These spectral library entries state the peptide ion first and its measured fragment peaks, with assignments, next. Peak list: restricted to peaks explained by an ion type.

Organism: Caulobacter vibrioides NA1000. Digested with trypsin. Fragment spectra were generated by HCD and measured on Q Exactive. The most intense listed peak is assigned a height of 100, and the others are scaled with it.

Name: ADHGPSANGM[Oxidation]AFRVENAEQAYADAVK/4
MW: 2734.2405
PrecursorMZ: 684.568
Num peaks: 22
258.1066 14 internal EQ
317.2163 16 y3
324.1280 26 b3
381.1497 20 b4
424.2175 21 y8-18^2
432.2462 32 y4
503.2811 50 y5
666.3450 100 y6
737.3806 100 y7
750.3132 15 b8
778.8528 18 b15^2
782.3896 14 y14^2
827.3575 26 b16-17^2
835.8644 66 b16^2
848.4128 53 y8-17
862.8781 16 b17-17^2
865.4377 73 y8
871.3888 51 b17^2
871.8860 61 b17^2 13C
927.3970 17 b18-17^2
935.9072 51 b18^2
994.4870 20 y9
Estimated probability: 99%